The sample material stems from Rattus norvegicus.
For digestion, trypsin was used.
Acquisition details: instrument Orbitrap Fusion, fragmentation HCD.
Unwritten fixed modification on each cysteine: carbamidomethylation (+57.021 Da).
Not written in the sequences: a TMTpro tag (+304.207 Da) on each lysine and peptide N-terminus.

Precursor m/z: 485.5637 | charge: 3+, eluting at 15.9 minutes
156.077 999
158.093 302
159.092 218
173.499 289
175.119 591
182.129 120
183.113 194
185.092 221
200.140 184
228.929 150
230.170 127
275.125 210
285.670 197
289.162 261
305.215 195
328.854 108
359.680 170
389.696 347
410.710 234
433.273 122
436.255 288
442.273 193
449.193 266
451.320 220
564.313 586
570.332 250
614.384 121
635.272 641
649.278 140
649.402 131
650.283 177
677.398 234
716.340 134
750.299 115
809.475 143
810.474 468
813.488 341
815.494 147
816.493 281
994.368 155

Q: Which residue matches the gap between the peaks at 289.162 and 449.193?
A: The gap amounts to 160.031; the matching residue is cysteine (C) with carbamidomethylation at residue mass 160.031.

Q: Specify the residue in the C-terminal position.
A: R (arginine).

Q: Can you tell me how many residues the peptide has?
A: It has 9 residues.

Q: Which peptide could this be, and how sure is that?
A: {"RDEDWCGGR": "confident"}

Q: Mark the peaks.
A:
ion	m/z
y1-17	158.09
immonium W	159.09
y1	175.12
y3	289.16
whole tag	305.22
b4^2	410.71
y4	449.19
y5	635.27
y6	750.30
y8	994.37

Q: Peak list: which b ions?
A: b4.

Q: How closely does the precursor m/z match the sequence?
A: Theoretical m/z = 485.5637, thus error = 0.0 ppm.